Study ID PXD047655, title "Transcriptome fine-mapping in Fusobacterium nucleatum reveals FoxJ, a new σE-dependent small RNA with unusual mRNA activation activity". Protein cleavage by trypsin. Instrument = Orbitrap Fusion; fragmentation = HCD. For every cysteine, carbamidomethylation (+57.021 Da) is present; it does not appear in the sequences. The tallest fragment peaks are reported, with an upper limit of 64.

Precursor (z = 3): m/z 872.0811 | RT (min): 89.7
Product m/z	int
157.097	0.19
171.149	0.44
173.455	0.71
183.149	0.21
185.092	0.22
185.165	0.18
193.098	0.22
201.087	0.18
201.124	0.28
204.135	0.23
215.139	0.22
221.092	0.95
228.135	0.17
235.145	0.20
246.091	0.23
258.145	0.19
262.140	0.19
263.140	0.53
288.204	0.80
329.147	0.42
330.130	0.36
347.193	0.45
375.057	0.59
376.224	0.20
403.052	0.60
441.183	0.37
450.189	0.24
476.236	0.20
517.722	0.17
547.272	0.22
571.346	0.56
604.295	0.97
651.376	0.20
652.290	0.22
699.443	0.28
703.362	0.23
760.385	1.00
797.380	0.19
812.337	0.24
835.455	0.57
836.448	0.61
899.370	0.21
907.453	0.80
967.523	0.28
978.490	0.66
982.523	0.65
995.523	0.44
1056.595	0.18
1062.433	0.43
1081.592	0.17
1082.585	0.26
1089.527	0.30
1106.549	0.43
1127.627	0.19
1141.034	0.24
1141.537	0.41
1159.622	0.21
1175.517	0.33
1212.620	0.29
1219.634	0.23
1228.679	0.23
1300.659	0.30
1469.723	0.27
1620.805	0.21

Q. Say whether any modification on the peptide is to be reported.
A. Negative.

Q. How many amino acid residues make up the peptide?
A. The peptide has 25 residues.

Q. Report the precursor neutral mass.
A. By the relation M = (m/z − 1.00728) × 3, M is 2613.221 Da.

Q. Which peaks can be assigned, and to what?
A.
193.10 → a2
221.09 → b2
228.14 → internal-VGA
258.15 → y2-H2O
329.15 → internal-GAEA
330.13 → internal-EAE
347.19 → y3
476.24 → y4
547.27 → y5
604.30 → y6
703.36 → y7
760.39 → y8
907.45 → y9
978.49 → y10
1089.53 → y11-NH3
1106.55 → y11
1141.03 → y22^2
1141.54 → y22^2+i
1219.63 → y12
1469.72 → y14

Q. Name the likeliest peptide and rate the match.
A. YGIPSNGTMSHSYIQAFGVGAEAEK, 0.99

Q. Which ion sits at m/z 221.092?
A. What appears at m/z 221.092 is b2, namely the first 2 residues (YG), charge 1+.

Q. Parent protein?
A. Nicotinate phosphoribosyltransferase (pncB, D5RBZ8), residues 197 to 221.